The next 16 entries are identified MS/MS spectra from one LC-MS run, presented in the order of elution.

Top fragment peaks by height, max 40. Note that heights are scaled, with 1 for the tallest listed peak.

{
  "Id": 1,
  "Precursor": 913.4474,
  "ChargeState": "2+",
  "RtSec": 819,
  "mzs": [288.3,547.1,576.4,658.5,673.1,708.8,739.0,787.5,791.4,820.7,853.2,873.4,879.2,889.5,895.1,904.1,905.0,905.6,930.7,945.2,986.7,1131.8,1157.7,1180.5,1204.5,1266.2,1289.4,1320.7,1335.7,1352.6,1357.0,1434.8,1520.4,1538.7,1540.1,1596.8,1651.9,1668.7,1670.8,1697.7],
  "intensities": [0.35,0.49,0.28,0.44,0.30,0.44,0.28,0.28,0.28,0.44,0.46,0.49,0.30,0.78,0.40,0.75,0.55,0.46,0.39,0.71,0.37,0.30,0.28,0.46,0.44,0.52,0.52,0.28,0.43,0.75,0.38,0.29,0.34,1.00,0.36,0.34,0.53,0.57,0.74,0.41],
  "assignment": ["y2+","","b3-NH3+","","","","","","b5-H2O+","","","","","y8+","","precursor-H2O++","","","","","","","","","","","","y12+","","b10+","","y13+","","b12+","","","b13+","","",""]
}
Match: [TMTpro]-SNSSEQSQAEADLR - 0.90
Intensity explained: 29%

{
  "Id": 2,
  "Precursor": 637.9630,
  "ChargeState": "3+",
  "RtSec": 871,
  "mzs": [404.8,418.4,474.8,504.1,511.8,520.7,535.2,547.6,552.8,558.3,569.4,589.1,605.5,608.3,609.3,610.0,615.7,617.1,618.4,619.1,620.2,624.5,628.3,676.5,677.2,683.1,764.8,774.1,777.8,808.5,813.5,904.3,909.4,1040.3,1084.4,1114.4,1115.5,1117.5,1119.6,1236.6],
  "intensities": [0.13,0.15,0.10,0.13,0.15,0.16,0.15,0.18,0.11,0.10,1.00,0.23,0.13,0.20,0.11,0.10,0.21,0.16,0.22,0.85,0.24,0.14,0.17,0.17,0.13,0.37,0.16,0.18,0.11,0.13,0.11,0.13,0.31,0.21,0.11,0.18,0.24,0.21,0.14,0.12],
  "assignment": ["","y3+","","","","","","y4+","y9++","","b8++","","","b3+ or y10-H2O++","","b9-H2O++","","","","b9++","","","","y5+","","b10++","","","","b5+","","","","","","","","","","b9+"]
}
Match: [TMTpro]-SSEAEEAEVEEDQR - 0.90
Intensity explained: 41%

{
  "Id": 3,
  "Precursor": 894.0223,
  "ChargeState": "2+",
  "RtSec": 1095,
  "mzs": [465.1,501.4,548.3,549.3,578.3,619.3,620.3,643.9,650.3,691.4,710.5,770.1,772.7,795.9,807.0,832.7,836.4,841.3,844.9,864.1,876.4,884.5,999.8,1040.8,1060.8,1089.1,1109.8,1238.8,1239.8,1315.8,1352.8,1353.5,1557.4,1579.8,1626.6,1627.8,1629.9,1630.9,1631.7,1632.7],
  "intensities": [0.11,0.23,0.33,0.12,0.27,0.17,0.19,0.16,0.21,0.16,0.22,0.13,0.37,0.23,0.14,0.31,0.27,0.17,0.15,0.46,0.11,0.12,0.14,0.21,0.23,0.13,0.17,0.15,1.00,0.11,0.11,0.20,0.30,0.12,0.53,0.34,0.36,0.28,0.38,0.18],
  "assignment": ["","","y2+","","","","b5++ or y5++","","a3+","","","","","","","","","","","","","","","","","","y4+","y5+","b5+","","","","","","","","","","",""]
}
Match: [TMTpro]-EDEEK[TMTpro]PK[TMTpro] - 0.98
Intensity explained: 22%

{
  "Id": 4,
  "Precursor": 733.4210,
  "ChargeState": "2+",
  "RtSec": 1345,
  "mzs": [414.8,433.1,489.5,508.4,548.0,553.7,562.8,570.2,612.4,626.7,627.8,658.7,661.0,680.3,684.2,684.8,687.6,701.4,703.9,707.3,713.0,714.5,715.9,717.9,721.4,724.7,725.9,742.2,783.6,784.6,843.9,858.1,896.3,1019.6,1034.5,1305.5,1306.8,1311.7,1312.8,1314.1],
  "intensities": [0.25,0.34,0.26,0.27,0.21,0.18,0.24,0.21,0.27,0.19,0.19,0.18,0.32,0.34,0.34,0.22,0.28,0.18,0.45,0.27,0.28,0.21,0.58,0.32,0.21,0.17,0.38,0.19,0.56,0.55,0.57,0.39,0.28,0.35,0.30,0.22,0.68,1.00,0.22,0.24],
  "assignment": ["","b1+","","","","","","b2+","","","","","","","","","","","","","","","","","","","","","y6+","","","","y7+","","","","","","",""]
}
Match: [TMTpro]-QHLPVFQHR - 0.90
Intensity explained: 11%

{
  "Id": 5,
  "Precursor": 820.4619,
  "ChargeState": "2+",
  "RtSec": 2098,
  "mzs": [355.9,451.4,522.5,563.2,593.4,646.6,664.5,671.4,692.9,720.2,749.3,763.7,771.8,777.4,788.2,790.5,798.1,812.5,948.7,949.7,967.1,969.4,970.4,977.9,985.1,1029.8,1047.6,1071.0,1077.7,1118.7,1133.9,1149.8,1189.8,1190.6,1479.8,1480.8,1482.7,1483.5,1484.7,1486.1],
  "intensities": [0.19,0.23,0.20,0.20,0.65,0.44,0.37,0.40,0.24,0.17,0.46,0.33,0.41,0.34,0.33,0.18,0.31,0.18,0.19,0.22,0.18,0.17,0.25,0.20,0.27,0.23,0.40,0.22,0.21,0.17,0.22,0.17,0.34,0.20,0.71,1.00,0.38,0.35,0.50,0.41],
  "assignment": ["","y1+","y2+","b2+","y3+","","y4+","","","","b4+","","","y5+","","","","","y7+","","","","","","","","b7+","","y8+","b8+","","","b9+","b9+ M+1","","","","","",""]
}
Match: [TMTpro]-EEEGNLAAAK[TMTpro] - 0.99
Intensity explained: 31%

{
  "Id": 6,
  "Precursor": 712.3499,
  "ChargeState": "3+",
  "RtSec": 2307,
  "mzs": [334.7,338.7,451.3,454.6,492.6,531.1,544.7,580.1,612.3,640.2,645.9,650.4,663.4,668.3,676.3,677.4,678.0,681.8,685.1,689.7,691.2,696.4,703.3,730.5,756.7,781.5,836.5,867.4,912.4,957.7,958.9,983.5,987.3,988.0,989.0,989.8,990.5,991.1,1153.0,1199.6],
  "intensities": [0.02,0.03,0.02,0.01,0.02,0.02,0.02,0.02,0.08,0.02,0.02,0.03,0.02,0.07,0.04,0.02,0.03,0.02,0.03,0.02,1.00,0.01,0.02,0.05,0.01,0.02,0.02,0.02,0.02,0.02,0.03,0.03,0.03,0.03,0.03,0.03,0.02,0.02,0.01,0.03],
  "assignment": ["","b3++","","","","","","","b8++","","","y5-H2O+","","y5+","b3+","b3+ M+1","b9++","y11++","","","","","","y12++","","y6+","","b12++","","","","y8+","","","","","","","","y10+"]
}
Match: [TMTpro]-SHM[Oxidation]PYTDAMIHEVQR - 0.99
Intensity explained: 24%

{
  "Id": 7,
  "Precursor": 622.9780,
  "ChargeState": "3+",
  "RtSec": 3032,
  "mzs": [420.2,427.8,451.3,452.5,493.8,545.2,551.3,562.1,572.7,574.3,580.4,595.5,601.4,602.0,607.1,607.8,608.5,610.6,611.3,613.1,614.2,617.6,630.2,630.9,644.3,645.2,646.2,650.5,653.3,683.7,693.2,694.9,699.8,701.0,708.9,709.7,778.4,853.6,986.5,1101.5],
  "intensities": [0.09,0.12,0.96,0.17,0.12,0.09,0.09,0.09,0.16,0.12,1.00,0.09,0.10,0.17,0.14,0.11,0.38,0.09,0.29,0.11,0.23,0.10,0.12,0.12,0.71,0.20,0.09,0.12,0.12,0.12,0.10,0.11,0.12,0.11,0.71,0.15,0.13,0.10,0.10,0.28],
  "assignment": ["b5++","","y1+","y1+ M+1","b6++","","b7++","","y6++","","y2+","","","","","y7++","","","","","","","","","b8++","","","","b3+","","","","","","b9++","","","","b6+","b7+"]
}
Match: [TMTpro]-GYQADM[Oxidation]DWEK[TMTpro] - 0.99
Intensity explained: 55%

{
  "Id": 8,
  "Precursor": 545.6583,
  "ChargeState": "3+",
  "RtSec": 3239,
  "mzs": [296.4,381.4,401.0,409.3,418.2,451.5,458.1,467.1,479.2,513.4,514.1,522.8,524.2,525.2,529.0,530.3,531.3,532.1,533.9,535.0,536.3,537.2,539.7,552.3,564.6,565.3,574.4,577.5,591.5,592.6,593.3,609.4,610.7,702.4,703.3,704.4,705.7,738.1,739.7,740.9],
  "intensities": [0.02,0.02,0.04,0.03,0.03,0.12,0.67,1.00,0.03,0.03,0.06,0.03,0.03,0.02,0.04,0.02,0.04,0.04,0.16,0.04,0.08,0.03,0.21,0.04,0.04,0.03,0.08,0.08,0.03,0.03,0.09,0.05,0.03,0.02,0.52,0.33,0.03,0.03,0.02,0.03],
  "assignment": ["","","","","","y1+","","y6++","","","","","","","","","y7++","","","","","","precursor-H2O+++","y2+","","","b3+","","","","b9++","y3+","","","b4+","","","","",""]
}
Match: [TMTpro]-GIVEPPEGTK[TMTpro] - 0.99
Intensity explained: 50%

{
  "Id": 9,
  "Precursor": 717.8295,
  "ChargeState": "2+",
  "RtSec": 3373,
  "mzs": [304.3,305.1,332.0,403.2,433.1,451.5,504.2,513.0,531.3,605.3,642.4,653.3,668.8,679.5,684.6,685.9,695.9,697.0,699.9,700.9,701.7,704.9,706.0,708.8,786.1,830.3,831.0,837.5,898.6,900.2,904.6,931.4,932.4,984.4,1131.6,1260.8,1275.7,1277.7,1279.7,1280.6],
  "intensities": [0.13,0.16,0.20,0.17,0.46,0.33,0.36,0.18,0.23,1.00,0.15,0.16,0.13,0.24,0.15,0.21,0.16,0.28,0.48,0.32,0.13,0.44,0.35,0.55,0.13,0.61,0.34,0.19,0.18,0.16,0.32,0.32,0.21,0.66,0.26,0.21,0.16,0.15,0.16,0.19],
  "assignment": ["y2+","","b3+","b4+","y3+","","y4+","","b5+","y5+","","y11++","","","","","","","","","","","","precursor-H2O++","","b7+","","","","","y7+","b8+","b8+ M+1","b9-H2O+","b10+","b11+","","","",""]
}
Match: [Acetyl]-SSDAQWLTAEER - 0.99
Intensity explained: 52%

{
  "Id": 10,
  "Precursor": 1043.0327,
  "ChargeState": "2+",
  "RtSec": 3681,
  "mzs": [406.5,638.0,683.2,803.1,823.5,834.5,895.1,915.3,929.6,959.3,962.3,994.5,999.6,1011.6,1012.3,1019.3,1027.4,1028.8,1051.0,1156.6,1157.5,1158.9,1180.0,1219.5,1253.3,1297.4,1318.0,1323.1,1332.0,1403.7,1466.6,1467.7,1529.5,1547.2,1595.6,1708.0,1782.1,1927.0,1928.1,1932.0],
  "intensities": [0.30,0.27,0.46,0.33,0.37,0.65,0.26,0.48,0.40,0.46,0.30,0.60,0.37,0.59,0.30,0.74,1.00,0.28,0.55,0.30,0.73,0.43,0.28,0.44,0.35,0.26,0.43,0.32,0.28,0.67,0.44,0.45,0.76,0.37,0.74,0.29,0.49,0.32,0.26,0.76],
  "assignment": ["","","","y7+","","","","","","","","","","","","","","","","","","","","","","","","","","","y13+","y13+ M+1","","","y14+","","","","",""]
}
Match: [TMTpro]-GQESEYGNITYPPAVR - 0.90
Intensity explained: 11%

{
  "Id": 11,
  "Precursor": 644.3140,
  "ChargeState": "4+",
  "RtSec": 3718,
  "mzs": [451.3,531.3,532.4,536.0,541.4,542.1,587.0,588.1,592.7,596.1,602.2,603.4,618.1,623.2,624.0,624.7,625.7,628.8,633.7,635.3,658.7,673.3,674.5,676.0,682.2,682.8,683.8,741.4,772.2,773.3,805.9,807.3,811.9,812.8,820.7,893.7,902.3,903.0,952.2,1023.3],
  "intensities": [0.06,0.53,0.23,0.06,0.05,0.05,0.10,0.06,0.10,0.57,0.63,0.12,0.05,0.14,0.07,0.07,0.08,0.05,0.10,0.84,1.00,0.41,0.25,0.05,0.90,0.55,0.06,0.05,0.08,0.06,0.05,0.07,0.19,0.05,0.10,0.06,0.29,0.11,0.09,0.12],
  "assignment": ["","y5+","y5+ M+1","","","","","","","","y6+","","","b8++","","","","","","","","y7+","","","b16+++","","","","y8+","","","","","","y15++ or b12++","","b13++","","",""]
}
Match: [TMTpro]-AHHDLGYFYGSSYVAAPDGSR - 0.90
Intensity explained: 39%

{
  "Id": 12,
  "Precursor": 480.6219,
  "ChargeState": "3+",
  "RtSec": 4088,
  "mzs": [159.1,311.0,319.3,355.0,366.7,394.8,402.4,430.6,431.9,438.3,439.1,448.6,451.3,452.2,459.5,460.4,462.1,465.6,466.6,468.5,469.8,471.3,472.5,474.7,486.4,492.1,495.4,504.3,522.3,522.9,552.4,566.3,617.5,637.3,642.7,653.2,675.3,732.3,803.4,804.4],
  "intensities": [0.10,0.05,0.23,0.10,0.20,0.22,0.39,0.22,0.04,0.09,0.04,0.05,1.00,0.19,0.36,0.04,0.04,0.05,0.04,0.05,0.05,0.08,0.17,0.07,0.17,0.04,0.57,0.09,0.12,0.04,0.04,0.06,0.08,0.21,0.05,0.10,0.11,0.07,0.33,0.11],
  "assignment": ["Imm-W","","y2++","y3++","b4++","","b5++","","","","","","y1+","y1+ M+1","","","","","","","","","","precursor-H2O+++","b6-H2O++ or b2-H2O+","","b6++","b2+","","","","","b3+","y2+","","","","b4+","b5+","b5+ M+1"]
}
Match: [TMTpro]-AQIDAWK[TMTpro] - 0.98
Intensity explained: 64%

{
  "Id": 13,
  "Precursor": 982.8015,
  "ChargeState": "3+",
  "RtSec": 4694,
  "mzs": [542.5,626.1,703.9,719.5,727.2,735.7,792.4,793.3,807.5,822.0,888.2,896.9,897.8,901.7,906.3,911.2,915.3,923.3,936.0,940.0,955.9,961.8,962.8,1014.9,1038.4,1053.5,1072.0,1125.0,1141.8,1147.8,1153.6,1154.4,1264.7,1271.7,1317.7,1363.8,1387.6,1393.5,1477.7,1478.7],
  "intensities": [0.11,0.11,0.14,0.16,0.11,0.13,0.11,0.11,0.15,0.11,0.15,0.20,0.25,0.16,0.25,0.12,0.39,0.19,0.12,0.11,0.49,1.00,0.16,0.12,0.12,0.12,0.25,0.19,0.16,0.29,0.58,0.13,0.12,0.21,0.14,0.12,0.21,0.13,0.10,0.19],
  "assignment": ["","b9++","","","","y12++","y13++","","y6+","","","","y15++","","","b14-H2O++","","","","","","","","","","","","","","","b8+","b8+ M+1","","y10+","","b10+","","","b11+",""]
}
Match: [TMTpro]-AAEIGYEDPINPTYEATNAM[Oxidation]YHR - 0.90
Intensity explained: 25%

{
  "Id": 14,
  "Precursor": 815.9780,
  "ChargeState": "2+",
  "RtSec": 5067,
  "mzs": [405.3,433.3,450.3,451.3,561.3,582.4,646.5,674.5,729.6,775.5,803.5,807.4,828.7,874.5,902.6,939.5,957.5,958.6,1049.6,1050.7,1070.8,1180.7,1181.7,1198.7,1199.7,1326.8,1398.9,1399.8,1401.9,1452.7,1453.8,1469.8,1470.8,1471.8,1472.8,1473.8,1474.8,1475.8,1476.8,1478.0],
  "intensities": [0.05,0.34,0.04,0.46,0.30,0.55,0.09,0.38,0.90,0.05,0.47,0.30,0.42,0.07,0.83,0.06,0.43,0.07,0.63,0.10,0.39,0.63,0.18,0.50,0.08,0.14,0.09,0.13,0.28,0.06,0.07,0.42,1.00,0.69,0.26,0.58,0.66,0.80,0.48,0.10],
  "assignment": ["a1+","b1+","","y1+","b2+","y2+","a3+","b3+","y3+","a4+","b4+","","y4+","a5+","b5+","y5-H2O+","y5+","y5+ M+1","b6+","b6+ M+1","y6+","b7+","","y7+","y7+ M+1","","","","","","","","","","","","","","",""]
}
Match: [TMTpro]-QQLEVFMK[TMTpro] - 0.99
Intensity explained: 55%

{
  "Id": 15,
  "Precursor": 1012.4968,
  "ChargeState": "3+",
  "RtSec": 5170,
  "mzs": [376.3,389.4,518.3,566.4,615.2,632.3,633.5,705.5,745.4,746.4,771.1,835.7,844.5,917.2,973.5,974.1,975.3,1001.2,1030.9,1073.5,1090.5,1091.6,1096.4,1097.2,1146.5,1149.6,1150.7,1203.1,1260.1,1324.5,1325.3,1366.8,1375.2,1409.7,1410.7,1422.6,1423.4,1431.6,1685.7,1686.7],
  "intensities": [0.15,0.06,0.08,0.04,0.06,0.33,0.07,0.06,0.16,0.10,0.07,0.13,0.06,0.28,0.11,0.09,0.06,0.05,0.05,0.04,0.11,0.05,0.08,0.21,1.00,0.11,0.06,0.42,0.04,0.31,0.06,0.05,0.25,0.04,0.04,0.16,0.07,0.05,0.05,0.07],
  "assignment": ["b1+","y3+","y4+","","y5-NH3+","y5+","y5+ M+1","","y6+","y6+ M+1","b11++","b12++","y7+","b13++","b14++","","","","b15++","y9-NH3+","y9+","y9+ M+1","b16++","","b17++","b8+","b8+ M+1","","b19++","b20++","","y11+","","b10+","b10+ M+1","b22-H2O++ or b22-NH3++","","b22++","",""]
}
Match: [TMTpro]-APPTYDTVMEMEYLDMVLNETLR - 0.99
Intensity explained: 73%

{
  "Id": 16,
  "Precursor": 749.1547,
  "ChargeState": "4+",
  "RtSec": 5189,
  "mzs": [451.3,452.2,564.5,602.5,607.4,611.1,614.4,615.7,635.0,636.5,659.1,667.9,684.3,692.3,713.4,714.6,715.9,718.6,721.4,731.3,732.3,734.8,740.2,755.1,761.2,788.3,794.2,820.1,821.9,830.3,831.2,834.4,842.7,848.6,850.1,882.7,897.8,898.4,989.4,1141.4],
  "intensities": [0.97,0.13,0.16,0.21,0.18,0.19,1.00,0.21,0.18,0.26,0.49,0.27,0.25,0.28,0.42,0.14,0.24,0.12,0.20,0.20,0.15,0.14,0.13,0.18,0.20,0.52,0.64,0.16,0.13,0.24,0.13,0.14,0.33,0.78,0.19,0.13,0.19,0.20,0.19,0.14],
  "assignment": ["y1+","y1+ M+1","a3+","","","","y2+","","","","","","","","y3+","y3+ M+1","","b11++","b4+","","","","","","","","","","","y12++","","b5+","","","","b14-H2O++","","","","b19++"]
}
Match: [TMTpro]-SVTELNGDTITNTMTLGDIVYK[TMTpro] - 0.90
Intensity explained: 34%

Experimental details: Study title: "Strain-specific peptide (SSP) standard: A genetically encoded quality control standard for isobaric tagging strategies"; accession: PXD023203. Sample organism: Mus musculus. Mouse liver proteins digested with trypsin, peptides labelled with TMTpro 16-plex, pooled 1:1 across channels, C18 SPE; Orbitrap Eclipse LC-MS with hrMS2, SPS-MS3 or RTS-MS3 acquisition, with or without FAIMS. Digestion enzyme: trypsin. Measured on Orbitrap Eclipse (CID). Fragment tolerance: 0.5 m/z.